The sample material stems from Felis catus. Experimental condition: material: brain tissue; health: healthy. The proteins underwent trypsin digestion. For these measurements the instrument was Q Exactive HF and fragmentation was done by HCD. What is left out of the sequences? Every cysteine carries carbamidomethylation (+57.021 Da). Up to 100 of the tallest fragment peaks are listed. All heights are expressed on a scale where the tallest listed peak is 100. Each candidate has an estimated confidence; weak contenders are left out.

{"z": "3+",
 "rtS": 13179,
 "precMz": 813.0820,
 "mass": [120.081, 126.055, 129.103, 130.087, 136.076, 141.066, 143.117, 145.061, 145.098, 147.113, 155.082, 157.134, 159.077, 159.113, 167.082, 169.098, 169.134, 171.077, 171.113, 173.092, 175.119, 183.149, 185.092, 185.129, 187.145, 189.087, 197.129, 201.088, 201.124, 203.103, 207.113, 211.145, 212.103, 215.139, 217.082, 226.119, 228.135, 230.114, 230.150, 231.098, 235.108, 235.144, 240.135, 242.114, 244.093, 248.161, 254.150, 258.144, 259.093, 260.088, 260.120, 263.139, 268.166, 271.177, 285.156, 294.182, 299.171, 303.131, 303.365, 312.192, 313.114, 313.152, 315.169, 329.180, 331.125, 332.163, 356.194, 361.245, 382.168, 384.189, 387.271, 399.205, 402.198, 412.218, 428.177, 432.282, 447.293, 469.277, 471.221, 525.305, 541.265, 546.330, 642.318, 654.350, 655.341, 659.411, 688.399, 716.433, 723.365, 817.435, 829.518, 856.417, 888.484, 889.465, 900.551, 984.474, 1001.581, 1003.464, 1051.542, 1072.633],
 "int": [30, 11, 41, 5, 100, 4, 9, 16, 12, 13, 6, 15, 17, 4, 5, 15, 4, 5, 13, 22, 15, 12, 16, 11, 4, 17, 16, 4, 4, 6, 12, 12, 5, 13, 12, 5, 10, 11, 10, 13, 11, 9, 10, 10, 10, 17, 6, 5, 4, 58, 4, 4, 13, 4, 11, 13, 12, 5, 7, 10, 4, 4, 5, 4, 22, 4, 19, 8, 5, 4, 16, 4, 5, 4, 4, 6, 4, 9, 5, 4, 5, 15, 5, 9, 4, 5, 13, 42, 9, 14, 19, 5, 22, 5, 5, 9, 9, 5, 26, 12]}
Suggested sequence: APVMPLSCFLGNVYAESVDVLR
Conf.: near certain, 99%
Modifications: only the fixed ones; Molecular formula: C109H173N27O32S2; Explained intensity: 25%; Cleavages seen: 11 of 21; Precursor neutral mass: 2436.224 Da; Residues whose order the peaks leave open: A1-P2, P5-C8, L10-V13, S17-D19, V20-L21
Ion assignments:
120.081	immonium F
136.076	immonium Y
169.098	b2
175.119	y1
268.166	b3
271.177	y2-NH3
285.156	LGN internal
387.271	y3
399.205	b4
688.399	y6
817.435	y7
856.417	b8
888.484	y8
1003.464	b9
1051.542	y9